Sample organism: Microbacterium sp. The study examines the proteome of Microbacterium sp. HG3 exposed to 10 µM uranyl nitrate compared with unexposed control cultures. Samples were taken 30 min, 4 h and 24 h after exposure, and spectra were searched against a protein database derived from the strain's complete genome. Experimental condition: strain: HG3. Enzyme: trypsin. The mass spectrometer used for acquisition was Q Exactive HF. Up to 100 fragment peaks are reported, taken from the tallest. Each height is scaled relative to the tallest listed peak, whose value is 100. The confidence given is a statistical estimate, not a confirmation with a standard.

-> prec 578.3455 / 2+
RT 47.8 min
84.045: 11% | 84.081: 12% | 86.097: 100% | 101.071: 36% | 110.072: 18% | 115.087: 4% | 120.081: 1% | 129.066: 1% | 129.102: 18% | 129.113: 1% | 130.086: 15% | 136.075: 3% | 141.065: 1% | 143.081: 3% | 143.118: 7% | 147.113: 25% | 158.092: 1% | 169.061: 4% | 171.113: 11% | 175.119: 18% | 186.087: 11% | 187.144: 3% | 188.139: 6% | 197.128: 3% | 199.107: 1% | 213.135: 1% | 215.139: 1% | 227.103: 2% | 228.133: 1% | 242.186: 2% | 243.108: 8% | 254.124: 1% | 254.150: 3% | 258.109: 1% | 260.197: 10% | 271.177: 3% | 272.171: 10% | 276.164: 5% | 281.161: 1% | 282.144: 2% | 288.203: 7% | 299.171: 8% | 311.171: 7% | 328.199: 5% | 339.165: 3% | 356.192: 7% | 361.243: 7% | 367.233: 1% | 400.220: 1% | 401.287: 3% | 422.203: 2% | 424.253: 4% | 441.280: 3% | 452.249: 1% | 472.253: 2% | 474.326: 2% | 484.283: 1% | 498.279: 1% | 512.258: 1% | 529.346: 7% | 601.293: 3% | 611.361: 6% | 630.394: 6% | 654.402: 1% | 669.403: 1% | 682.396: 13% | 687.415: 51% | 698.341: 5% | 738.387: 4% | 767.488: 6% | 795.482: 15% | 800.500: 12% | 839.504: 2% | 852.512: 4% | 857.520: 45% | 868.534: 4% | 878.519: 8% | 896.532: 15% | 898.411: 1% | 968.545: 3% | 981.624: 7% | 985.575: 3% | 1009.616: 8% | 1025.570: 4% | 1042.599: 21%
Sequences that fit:
- IGQGLGTQIIR, 0.99
Modified residues: none
Formula: C50H90N16O15
Calculated monoisotopic mass: 1154.6772 Da
Observed mass: 1154.676 Da
Marked peaks:
84.045	Q-NH3 immonium
86.097	L/I immonium
101.071	Q immonium
129.113	R immonium
143.118	a(2)+
158.092	y(1)-NH3+
171.113	b(2)+
175.119	y(1)+
186.087	GQ internal
228.133	GLG internal
243.108	GQG internal
271.177	a(3)+
281.161	b(3)-H2O+
282.144	b(3)-NH3+
288.203	y(2)+
299.171	b(3)+
328.199	a(4)+
339.165	b(4)-NH3+
356.192	b(4)+
400.220	LGTQ internal
401.287	y(3)+
452.249	b(5)-NH3+
484.283	y(9)-H2O++
529.346	y(4)+
630.394	y(5)+
669.403	y(6)-H2O+
687.415	y(6)+
800.500	y(7)+
839.504	y(8)-H2O+
857.520	y(8)+
968.545	y(9)-NH3+
985.575	y(9)+
1025.570	y(10)-NH3+
1042.599	y(10)+
Looks chimeric with: NRLNLALTLK, charge 2, m/z 578.36; its peaks: y(1)+ 147.113, y(2)+ 260.197, y(3)+ 361.243, y(4)+ 474.326, b(4)+ 498.279, b(5)+ 611.361, b(6)+ 682.396, b(7)+ 795.482, b(8)+ 896.532, b(9)+ 1009.616